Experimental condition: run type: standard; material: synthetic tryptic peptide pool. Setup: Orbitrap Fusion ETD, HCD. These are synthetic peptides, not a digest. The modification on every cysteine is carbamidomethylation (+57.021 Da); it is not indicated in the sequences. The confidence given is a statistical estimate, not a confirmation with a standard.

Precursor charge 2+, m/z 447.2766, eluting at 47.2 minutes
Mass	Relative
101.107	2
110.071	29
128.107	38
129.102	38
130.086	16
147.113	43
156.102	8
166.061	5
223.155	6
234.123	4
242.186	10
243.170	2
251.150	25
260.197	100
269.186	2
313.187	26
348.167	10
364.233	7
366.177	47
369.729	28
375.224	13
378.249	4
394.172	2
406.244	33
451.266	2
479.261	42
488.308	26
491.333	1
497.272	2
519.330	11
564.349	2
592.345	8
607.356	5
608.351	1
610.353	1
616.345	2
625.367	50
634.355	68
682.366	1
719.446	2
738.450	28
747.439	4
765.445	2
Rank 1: [+42.0106]-IIHLDLK (30%) / [+42.0106]-LLHLDLK (30%) / [+42.0106]-ILHLDLK (30%)
Neutral mass: 892.539 Da
Marked peaks (top candidate): imm K 101.11, imm H 110.07, a1 128.11, y1-H2O 129.10, y1-NH3 130.09, y1 147.11, b1 156.10, int. IH-CO 223.16, y2-H2O 242.19, y2-NH3 243.17, int. IH 251.15, y2 260.20, b2 269.19, y5²⁺ 313.19, int. IHL 364.23, int. HLD 366.18, y6²⁺ 369.73, y3 375.22, a3 378.25, b3 406.24, int. IHLD 479.26, y4 488.31, a4 491.33, b4 519.33, y5-H2O 607.36, b5-H2O 616.35, y5 625.37, b5 634.36, a6 719.45, y6 738.45, b6 747.44